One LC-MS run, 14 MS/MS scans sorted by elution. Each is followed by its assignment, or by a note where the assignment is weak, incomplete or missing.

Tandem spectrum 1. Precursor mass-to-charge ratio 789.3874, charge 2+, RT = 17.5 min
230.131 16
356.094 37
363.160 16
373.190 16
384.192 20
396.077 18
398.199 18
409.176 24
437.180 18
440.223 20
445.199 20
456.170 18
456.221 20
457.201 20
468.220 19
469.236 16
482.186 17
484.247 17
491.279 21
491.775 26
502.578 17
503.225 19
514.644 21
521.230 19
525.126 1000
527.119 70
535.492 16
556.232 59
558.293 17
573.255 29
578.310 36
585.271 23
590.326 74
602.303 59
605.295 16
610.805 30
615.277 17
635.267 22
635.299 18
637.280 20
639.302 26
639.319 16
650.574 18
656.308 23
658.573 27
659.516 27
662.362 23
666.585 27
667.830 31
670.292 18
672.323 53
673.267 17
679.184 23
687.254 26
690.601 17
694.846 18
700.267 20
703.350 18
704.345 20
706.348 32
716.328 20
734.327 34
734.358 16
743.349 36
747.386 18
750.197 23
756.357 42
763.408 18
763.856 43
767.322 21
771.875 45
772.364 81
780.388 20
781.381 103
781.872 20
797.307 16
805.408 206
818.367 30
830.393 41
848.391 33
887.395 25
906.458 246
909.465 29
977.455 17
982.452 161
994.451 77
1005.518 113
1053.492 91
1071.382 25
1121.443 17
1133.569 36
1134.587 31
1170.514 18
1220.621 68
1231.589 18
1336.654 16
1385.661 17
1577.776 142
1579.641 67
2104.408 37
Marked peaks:
445.20: b5
556.23: b6-NH3
558.29: y11-H2O^2
573.26: b6
590.33: y5
602.30: y12-NH3^2
610.81: y12^2
667.83: y13^2
672.32: b7
694.85: y14-NH3^2
703.35: y14^2
756.36: b8-NH3
780.39: precursor-H2O^2
805.41: y8
830.39: b9
906.46: y9
1005.52: y10
1133.57: y11
1220.62: y12
1385.66: b15-H2O
1577.78: precursor
Potential peptides: {"ATANSQVTGSANSTLR": "confident"}

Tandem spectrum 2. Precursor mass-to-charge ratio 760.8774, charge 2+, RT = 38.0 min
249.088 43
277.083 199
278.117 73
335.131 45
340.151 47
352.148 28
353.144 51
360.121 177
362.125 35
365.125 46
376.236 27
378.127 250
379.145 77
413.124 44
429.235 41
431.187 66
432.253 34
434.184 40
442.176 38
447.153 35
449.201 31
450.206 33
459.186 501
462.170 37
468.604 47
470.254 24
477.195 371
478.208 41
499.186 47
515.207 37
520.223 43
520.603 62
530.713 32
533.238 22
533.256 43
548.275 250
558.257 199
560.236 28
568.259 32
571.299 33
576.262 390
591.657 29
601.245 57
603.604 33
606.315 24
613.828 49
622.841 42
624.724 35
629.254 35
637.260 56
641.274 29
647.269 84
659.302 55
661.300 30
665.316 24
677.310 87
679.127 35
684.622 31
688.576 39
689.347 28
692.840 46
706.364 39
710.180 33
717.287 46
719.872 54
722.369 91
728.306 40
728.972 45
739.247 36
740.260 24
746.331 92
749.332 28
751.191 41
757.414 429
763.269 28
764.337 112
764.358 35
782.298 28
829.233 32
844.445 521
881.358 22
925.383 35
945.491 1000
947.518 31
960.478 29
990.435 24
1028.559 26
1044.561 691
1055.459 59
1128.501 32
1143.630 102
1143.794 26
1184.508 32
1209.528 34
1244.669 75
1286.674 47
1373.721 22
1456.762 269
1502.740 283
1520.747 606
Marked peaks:
249.09: a2
277.08: b2
360.12: b3-H2O
378.13: b3
432.25: y4
449.20: a4
459.19: b4-H2O
477.20: b4
558.26: b5-H2O
576.26: b5
613.83: y12-H2O^2
622.84: y12^2
659.30: b6-H2O
677.31: b6
746.33: b7-H2O
757.41: y7
764.34: b7
844.45: y8
945.49: y9
960.48: b9
1044.56: y10
1128.50: b11-H2O
1143.63: y11
1244.67: y12
1373.72: y13
1520.75: precursor
Potential peptides: {"M(+15.99)ETVVTSPVEGTVR": "confident"}

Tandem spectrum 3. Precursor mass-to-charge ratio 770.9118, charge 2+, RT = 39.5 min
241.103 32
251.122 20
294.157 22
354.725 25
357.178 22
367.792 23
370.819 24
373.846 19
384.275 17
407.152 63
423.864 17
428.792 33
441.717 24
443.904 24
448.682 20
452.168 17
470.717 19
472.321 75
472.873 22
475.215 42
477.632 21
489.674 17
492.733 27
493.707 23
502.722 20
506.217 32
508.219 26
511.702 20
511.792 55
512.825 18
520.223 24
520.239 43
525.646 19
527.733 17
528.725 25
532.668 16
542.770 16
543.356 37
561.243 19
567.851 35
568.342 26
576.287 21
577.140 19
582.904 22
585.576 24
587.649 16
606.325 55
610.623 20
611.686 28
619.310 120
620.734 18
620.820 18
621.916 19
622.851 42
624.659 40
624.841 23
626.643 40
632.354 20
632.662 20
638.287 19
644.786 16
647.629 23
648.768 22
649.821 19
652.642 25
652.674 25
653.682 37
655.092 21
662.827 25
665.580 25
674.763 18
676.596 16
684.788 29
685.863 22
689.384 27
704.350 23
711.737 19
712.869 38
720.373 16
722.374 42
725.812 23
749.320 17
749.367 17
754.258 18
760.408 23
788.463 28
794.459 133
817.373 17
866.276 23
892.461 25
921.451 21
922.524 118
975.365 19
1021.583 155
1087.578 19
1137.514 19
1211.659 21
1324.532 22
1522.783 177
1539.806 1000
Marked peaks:
357.18: int(NEL)
407.15: b3
472.32: y4
520.24: b4
543.36: y5
567.85: y10^2
619.31: b5
632.35: y11^2
689.38: y12^2
794.46: y7
922.52: y8
1021.58: y9
Potential peptides: {"YNELVQNHAALLR": "confident"}

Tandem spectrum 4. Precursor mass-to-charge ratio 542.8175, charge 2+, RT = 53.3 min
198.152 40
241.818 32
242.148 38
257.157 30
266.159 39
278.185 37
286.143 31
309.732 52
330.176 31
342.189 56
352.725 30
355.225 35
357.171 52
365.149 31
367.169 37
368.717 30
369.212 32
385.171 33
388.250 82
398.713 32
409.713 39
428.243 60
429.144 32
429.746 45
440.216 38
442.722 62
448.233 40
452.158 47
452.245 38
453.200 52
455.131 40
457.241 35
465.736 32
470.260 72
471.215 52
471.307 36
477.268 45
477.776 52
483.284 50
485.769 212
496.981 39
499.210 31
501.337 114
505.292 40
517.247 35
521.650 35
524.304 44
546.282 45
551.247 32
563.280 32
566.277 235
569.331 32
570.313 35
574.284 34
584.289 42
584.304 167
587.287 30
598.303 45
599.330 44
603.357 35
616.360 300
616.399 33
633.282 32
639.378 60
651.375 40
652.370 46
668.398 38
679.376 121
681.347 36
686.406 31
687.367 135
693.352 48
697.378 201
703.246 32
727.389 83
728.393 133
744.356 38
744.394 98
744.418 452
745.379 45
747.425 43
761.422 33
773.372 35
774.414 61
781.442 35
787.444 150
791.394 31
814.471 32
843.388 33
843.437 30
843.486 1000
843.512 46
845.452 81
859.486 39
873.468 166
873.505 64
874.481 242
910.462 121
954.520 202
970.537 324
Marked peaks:
242.15: b2
257.16: y2-H2O
357.17: int(QDL)
388.25: y3
452.25: b4-NH3
470.26: int(QDLL)
471.22: int(QVQD)
477.27: y8-H2O^2
501.34: y4
584.30: b5
599.33: y5-NH3
616.36: y5
679.38: b6-H2O
697.38: b6
727.39: y6-NH3
744.42: y6
843.49: y7
954.52: y8-NH3
Potential peptides: {"IQVQDLLQK": "confident"}
Looks chimeric with: LPSFELLHK (2+, m/z 542.31): b5 574.28, y5 639.38, b6 687.37, y7 873.47

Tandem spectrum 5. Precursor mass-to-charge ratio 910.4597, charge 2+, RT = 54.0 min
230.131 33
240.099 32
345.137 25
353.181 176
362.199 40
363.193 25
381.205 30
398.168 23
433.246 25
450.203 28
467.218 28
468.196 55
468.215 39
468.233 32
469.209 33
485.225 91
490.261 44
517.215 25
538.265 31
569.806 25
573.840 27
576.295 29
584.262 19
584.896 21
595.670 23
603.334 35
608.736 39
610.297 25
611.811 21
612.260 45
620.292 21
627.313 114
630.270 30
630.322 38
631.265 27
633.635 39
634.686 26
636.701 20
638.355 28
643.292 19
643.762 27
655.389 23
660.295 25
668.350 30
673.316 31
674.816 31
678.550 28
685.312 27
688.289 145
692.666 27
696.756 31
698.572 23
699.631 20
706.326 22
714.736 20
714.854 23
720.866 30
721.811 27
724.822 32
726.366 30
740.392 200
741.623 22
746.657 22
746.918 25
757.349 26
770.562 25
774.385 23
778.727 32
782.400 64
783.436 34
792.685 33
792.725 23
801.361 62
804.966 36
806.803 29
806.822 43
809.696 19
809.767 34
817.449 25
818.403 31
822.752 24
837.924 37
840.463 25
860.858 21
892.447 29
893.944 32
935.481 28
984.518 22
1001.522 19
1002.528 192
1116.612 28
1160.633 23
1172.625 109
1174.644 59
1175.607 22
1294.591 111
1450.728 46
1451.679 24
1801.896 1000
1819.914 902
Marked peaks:
240.10: b2-NH3
353.18: b3-NH3
362.20: y4
467.22: b4-H2O
468.22: b4-NH3
485.23: b4
490.26: y5
610.30: y6-NH3
627.31: y6
630.27: b5-H2O
631.27: b5-NH3
668.35: y12^2
688.29: b6-NH3
720.87: b12-H2O^2
740.39: y7
782.40: y14^2
801.36: b7-NH3
818.40: b7
837.92: y15-NH3^2
984.52: y9-H2O
1002.53: y9
1172.63: y11
1175.61: b10-H2O
1450.73: y13
1819.91: precursor
Potential peptides: {"QQLDYGIYVIHQAGSK": "confident"}

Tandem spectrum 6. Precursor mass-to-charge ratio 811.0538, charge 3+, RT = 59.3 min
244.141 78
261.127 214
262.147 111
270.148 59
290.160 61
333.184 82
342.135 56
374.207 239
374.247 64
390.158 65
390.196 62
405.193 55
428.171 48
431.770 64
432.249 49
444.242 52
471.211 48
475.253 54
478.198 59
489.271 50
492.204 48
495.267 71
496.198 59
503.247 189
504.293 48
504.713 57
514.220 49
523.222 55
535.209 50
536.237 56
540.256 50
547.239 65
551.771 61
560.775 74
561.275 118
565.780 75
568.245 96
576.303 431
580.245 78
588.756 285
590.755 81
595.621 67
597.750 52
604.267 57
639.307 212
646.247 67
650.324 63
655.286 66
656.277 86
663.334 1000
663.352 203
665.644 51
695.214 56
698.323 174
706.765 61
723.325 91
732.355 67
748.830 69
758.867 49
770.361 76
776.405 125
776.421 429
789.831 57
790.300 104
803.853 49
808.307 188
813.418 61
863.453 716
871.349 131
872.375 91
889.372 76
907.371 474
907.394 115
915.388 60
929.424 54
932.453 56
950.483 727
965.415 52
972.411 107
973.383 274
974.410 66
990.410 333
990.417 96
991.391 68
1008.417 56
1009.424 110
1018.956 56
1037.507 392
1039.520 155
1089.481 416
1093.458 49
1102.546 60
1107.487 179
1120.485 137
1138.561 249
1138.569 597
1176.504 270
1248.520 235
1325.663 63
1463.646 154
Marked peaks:
244.14: y2-H2O
262.15: y2
333.18: y3
432.25: y4
489.27: y5
560.78: y12-H2O^2
561.28: y12-NH3^2
576.30: y6
663.33: y7
776.42: y8
790.30: b8-H2O
808.31: b8
863.45: y9
889.37: b9-H2O
907.37: b9
950.48: y10
990.42: b10-H2O
991.39: b10-NH3
1008.42: b10
1037.51: y11
1089.48: b11-H2O
1107.49: b11
1138.57: y12
1176.50: b12-H2O
1463.65: b15-H2O
Potential peptides: {"M(+15.99)SGDLSSNVTVSVTSSSISSGVASR": "confident"}
Looks chimeric with: M(+15.99)LLEFTDTSYEEK (2+, m/z 811.36): b3 374.21, y3 405.19, b4 503.25, y5 655.29, y10 1248.52

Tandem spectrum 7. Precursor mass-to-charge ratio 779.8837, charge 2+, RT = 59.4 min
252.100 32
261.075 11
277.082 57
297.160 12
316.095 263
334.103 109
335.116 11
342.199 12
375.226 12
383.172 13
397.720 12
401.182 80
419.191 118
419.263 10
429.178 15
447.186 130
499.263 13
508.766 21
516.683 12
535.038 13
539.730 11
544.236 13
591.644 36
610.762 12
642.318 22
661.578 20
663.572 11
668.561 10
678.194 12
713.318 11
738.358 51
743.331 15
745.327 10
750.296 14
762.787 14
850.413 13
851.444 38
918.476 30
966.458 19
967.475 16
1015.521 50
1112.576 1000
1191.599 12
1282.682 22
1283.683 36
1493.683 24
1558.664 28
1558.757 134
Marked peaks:
277.08: b2
316.10: b3-H2O
334.10: b3
342.20: int(ILD)
375.23: y3
419.19: a4
429.18: b4-H2O
447.19: b4
499.26: y9-H2O^2
544.24: b5
918.48: y8
1015.52: y9
1112.58: y10
1282.68: y12
1558.76: precursor
Potential peptides: {"EM(+15.99)GLPPETEAILDK": "fairly confident"}

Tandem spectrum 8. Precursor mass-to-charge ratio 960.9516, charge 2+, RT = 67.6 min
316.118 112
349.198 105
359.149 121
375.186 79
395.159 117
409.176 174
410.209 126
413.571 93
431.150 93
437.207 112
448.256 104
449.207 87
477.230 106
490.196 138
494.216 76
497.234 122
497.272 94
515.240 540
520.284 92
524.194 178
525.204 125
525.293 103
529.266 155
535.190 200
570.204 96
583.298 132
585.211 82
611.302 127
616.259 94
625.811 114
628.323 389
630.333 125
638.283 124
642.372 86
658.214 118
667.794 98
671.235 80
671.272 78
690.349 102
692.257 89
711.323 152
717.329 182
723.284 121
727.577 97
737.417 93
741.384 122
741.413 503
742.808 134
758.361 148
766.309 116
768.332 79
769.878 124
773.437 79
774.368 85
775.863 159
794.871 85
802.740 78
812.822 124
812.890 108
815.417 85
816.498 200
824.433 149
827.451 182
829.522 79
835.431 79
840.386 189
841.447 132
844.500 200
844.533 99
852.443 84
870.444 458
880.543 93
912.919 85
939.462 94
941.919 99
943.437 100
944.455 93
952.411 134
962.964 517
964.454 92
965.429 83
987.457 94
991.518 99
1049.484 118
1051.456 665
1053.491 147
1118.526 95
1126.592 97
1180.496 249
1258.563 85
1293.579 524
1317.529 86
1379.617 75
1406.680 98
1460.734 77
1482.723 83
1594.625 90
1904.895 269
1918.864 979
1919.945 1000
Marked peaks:
409.18: y3
497.23: b5-H2O
515.24: b5
524.19: y4
611.30: b6-NH3
628.32: b6
638.28: y11-H2O^2
741.41: b7
766.31: y6
794.87: y14-NH3^2
852.44: b8-H2O
870.44: b8
939.46: b9-H2O
987.46: y9-CH4SO
1051.46: y9
1180.50: y10
1293.58: y11
1406.68: y12
Potential peptides: {"SEVQAIIESTPELDM(+15.99)DK": "fairly confident"}

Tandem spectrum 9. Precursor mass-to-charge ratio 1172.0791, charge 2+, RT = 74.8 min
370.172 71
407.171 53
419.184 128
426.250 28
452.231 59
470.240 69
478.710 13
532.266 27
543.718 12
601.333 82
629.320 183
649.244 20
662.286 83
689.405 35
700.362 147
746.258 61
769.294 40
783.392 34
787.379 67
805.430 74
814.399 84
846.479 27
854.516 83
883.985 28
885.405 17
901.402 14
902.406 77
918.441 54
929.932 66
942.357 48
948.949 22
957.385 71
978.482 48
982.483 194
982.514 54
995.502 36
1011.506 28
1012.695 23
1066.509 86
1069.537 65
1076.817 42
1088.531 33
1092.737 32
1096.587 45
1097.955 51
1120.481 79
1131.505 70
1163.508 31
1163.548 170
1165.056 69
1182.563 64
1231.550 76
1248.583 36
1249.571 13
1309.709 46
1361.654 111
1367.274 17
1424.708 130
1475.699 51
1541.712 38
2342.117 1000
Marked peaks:
370.17: b4-H2O
419.18: y3
532.27: y4
629.32: y5
700.36: y6
787.38: b8-NH3
814.40: y7
902.41: b9-NH3
978.48: y18^2
982.48: y9
1163.55: precursor-NH3^2
1231.55: b12-NH3
1248.58: b12
1361.65: b13
1424.71: y13
Potential peptides: {"NVSSVLGFDSNQLPANAPIEDR": "fairly confident"}

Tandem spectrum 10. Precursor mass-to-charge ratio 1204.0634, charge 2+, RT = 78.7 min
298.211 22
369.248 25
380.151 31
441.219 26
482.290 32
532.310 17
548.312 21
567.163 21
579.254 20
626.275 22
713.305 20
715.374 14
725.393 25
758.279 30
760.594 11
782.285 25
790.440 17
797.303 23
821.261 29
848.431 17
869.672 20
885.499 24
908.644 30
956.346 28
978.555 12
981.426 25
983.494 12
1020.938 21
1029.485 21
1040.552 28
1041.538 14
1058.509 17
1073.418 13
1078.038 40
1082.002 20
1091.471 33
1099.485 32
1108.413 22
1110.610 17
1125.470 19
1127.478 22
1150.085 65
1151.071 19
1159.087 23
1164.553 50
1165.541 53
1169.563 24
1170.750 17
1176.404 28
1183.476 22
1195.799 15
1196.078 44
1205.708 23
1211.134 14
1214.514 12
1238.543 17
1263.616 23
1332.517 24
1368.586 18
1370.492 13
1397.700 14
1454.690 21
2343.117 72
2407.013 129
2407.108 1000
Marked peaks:
298.21: b3
369.25: b4
441.22: y3
532.31: b5
1040.55: y10
1082.00: y20-H2O^2
1125.47: b10
1238.54: b11
1397.70: y13
Potential peptides: {"LIAAYC(+57.02)NM(+15.99)GDIEGASTILGFM(+15.99)K": "fairly confident"}

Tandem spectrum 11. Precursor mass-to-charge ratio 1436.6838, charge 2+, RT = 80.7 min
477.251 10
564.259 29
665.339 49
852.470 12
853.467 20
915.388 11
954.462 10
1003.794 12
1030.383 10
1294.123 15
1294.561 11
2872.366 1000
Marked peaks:
564.26: y6
852.47: b9
1294.12: y27^2
Potential peptides: {"VGEPGLLSVDC(+57.02)SEAGPGTLGLEAVSDSGAK": "tentative"}

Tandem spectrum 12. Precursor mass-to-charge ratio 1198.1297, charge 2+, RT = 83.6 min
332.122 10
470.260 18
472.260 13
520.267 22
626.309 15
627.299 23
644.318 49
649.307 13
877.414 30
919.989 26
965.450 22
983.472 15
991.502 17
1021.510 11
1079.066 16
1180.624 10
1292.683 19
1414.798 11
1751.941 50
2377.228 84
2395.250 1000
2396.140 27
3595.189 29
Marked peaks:
470.26: b4
520.27: y6
626.31: b6-H2O
627.30: b6-NH3
644.32: b6
649.31: y7
877.41: y9
919.99: y18^2
965.45: b9-H2O
983.47: b9
1292.68: b12
1751.94: y17
2395.25: precursor
Potential peptides: {"QLIDSSPNQPLVILEVESGASAK": "fairly confident"}

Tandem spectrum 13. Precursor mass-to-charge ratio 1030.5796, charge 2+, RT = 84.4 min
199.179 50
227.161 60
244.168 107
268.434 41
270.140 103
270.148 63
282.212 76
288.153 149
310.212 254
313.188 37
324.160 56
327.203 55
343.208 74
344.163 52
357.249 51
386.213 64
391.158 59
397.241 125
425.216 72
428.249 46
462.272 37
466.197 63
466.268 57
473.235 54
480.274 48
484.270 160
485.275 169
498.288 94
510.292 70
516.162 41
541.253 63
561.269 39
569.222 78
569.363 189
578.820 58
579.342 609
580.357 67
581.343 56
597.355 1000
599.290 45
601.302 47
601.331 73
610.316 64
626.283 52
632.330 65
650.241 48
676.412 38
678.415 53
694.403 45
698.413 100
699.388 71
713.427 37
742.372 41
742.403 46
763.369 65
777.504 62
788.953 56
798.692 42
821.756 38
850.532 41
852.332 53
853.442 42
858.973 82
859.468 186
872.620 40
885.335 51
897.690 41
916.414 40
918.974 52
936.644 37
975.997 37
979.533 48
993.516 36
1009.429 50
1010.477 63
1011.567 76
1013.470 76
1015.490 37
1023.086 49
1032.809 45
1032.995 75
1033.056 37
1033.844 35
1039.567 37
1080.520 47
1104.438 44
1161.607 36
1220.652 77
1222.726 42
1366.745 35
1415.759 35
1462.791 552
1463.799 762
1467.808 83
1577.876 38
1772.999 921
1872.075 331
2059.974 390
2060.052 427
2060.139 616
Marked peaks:
244.17: y2
270.15: b3-H2O
288.15: b3
310.21: int(PVI)
357.25: y3
397.24: int(TVPV)
466.27: b5-H2O
484.27: b5
569.36: a6
579.34: b6-H2O
597.36: b6
676.41: b7-H2O
694.40: b7
699.39: y6
788.95: y15^2
1222.73: y11
1366.75: y13
1463.80: y14
1773.00: y17
1872.08: y18
2060.14: precursor
Potential peptides: {"STVPVIPSGPVVVEVENLPK": "fairly confident"}

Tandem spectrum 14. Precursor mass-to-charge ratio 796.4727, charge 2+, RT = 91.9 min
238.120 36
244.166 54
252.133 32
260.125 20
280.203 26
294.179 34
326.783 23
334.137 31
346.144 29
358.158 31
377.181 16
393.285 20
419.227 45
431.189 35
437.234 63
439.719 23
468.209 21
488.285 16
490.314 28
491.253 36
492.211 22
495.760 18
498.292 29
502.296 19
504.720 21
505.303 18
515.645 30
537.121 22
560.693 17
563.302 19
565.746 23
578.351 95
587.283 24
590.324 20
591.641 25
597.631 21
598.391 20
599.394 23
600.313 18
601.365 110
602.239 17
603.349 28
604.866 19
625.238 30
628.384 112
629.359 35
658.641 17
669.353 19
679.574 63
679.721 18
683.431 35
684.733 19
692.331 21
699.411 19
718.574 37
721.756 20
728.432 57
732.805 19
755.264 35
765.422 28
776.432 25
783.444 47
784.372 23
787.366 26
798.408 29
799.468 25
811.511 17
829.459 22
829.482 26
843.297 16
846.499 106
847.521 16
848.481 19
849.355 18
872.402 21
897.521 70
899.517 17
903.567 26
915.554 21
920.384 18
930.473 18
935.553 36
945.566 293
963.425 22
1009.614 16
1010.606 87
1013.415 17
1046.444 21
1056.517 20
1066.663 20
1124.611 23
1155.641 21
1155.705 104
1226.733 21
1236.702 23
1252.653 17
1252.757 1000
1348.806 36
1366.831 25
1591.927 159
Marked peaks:
244.17: y2
377.18: int(TFQ)
419.23: b4-H2O
437.23: b4
502.30: int(FQLI)
578.35: y10^2
598.39: y5
629.36: b6-H2O
683.43: y12^2
728.43: b7-H2O
829.48: b8-H2O
846.50: y7
945.57: y8
1155.71: y10
1252.76: y11
1348.81: b12
1591.93: precursor
Potential peptides: {"EPLPPIVTFQLIPK": "confident"}

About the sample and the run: Sampled organism(s): Bos taurus. The study follows proteome changes across preimplantation development of bovine embryos produced in vivo in superovulated, inseminated donor cows. Pools of embryos at successive stages (8-12 cell, morula, compact morula, blastocyst in these runs) were compared by label-free spectral counting, with pairwise comparisons between consecutive stages. Conditions of this sample: strain: Holstein (donor dams); material: pooled embryos; setting: developed in vivo; time: blastocyst. The peptides come from proteins digested with trypsin. The instrument used was timsTOF Pro.